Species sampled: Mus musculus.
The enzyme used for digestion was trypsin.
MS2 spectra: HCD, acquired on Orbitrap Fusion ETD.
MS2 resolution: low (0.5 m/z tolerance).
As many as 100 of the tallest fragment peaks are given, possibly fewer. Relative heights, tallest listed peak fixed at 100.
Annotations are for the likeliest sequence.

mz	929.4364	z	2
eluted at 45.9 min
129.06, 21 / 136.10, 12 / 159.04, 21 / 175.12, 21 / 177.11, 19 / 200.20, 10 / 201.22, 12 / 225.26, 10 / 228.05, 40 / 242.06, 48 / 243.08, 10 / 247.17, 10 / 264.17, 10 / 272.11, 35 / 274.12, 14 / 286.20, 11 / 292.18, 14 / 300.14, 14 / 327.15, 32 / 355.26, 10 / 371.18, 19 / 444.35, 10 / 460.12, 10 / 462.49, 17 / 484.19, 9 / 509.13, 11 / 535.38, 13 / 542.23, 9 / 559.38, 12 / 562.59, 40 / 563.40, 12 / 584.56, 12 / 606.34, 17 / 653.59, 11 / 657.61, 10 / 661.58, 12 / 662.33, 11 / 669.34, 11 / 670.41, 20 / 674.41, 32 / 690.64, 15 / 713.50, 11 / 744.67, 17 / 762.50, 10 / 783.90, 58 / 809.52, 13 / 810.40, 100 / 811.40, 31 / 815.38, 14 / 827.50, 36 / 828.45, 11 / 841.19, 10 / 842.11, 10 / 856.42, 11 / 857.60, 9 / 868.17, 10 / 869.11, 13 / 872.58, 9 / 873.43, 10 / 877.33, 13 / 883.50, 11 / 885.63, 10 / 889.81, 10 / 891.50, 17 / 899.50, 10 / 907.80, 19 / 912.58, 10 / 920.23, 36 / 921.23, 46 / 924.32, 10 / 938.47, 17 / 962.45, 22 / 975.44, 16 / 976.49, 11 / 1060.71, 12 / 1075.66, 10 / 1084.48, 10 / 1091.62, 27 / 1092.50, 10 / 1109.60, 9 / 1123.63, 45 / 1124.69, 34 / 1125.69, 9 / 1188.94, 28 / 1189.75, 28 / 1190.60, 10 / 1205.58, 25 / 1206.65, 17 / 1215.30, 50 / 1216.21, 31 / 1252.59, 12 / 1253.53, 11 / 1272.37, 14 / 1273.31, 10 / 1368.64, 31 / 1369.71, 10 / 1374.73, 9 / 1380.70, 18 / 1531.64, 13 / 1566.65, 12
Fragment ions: {"175.12": "y1 +R", "509.13": "y5", "713.50": "y7 +GF", "810.40": "y8 +P", "938.47": "y9 +K", "1123.63": "y11 +GQ", "562.59": "y11++", "1252.59": "y12 +E", "662.33": "y13++ +A", "1380.70": "y14 +G", "1566.65": "y15 +W", "783.90": "y15++", "827.50": "y16++ +S", "292.18": "b2 +(cam)-FS", "535.38": "b4 +WG", "606.34": "b5 +A", "272.11": "y3-NH3", "274.12": "b2-H2O", "460.12": "b3-H2O", "177.11": "a1", "264.17": "a2", "136.10": "imm. Y", "159.04": "imm. W", "811.40": "y8 M+1", "1124.69": "y11 M+1", "1253.53": "y12 M+1"}
Peptide matches:
  (cam)-FSWGAEGQKPGFGYGGR	good, 85%
Elemental formula: C85H116N24O24
Mass error: -0.6 ppm
Intensity explained: 35%
Cleavages seen: 11 of 16
Measured neutral mass: 1856.858 Da
Order taken from the database: G7-Q8, G11-F12, G13-G16